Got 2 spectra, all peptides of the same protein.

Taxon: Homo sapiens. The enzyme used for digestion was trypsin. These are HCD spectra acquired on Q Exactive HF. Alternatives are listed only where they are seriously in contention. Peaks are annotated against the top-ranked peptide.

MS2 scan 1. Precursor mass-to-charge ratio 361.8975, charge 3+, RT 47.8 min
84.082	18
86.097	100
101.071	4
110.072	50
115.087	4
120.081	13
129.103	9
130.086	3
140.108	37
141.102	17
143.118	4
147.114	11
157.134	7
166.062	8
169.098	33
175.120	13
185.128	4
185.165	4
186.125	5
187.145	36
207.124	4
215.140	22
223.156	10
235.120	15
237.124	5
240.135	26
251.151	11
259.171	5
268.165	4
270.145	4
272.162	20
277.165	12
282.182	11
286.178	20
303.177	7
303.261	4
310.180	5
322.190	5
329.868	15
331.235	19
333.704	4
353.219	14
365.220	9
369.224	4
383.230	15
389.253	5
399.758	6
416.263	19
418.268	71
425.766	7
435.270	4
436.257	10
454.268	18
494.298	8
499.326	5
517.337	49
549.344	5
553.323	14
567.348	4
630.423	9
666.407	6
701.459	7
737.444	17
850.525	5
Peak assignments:
147.114  y1
331.235  y2
418.268  y3
517.337  y4
259.171  y4++
630.423  y5
701.459  y6
399.758  y7++
215.140  b2
286.178  b3
383.230  b4
454.268  b5
567.348  b6
129.103  y1-H2O
130.086  y1-NH3
499.326  y4-H2O
268.165  b3-H2O
365.220  b4-H2O
436.257  b5-H2O
549.344  b6-H2O
187.145  a2
141.102  internal-AP-CO
157.134  internal-IA-CO
169.098  internal-AP
185.128  internal-IA
240.135  internal-APA
272.162  internal-SK[+56.0262]
282.182  internal-IAP
353.219  internal-IAPA
84.082  immonium K-NH3
86.097  immonium L/I
Peptide call: TIAPALVSK[+56.0262]K 0.90

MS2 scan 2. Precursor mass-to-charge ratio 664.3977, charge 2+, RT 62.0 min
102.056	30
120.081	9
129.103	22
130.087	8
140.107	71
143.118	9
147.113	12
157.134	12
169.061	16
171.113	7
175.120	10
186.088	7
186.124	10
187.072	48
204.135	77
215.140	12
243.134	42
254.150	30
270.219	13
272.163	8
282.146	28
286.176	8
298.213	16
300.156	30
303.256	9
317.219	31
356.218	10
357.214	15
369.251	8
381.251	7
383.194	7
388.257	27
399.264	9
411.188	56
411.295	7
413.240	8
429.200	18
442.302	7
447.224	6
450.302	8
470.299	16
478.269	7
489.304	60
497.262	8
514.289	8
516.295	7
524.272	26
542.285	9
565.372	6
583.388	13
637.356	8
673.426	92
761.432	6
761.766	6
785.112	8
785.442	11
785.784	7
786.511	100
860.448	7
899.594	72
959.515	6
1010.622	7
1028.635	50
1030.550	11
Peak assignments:
147.113  y1
204.135  y2
317.219  y3
388.257  y4
489.304  y5
673.426  y6
786.511  y7
899.594  y8
450.302  y8++
1028.635  y9
187.072  b2
300.156  b3
429.200  b4
542.285  b5
129.103  y1-H2O
130.087  y1-NH3
186.124  y2-H2O
1010.622  y9-H2O
169.061  b2-H2O
282.146  b3-H2O
411.188  b4-H2O
524.272  b5-H2O
637.356  b6-H2O
102.056  a1
272.163  a3
514.289  a5
143.118  internal-GL-CO
171.113  internal-GL
215.140  internal-LE-CO
243.134  internal-LE
270.219  internal-LK[+56.0262]-CO
286.176  internal-K[+56.0262]T
298.213  internal-LK[+56.0262]
356.218  internal-LEL
357.214  internal-K[+56.0262]TA
381.251  internal-LK[+56.0262]T-H2O
399.264  internal-LK[+56.0262]T
411.295  internal-LLK[+56.0262]
413.240  internal-GLEL
470.299  internal-LK[+56.0262]TA
Peptide call: EGLELLK[+56.0262]TAIGK 0.90

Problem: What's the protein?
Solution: Alpha-enolase (ENO1, P06733).

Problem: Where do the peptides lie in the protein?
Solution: TIAPALVSKK (72-81), EGLELLKTAIGK (222-233).

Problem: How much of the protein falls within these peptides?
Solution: Sequence coverage: 22/434 residues, 5%.